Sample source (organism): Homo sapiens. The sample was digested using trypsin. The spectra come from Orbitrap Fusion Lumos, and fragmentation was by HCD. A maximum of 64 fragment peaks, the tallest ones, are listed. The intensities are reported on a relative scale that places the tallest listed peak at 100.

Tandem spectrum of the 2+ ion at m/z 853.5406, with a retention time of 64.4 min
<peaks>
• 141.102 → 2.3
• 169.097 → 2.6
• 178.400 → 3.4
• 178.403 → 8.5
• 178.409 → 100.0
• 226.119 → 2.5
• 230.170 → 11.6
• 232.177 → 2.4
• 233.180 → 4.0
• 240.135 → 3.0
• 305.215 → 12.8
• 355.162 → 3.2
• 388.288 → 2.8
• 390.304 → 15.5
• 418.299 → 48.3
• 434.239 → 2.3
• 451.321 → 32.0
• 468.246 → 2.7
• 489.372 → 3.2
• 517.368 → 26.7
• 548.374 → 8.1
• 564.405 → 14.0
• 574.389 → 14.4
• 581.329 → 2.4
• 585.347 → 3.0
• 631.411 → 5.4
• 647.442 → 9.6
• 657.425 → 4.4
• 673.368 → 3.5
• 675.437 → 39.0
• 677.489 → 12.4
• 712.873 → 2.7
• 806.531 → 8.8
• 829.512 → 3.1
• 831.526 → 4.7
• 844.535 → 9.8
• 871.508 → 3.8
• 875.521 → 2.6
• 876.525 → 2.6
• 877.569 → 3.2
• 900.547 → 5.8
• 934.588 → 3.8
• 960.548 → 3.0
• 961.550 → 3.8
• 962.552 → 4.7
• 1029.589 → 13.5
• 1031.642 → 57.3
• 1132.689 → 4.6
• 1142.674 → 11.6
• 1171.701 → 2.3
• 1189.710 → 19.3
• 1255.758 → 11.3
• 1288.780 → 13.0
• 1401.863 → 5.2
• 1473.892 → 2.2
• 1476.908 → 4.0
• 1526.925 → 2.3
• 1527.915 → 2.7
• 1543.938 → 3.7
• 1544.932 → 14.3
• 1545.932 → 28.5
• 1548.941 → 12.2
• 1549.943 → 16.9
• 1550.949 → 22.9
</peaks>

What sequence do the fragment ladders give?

With m/z 853.5406 and charge 2+, the precursor has a neutral mass of 1705.067 Da.

y ladder, read from the C-terminal end, beginning with water plus a proton (19.018):
y1 451.321: +432.303 = K(+304.21)
y2 564.405: +113.084 = L/I
y3 677.489: +113.084 = L/I
y4 806.531: +129.042 = E
y5 877.569: +71.038 = A
y6 934.588: +57.019 = G
y7 1031.642: +97.054 = P
y8 1132.689: +101.047 = T
y9 1189.710: +57.021 = G
y10 1288.780: +99.070 = V
From the last y ion to the whole peptide (MH+): 417.29 = L/I with the terminal +304.21

The b series is read from the N-terminus and starts from a proton (1.007):
b1 418.299: +417.292 = L/I with the terminal +304.21
b2 517.368: +99.069 = V
b3 574.389: +57.021 = G
b4 675.437: +101.048 = T
b6 829.512: +154.075 = maybe G + P; order not shown
b7 900.547: +71.035 = A
b8 1029.589: +129.042 = E
b9 1142.674: +113.085 = L/I
b10 1255.758: +113.084 = L/I
From the last b ion to the whole peptide (MH+ - H2O): 432.31 = K(+304.21)

The spectrum is assigned to (+304.21)-LVGTPGAELLK(+304.21), calculated mass 1705.064 Da. Caveat: nothing in these steps tells L from I.

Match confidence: firm
Assignments: 451.321 is y1 | 564.405 is y2 | 677.489 is y3 | 806.531 is y4 | 877.569 is y5 | 934.588 is y6 | 1031.642 is y7 | 1132.689 is y8 | 1189.710 is y9 | 1288.780 is y10 | 418.299 is b1 | 517.368 is b2 | 574.389 is b3 | 675.437 is b4 | 829.512 is b6 | 900.547 is b7 | 1029.589 is b8 | 1142.674 is b9 | 1255.758 is b10 | 1171.701 is y9-H2O | 657.425 is b4-H2O | 390.304 is a1 | 489.372 is a2 | 647.442 is a4 | 844.535 is precursor-H2O^2+ | 226.119 is int PGA | 355.162 is int PGAE | 468.246 is int PGAEL | 581.329 is int PGAELL | 305.215 is intact tag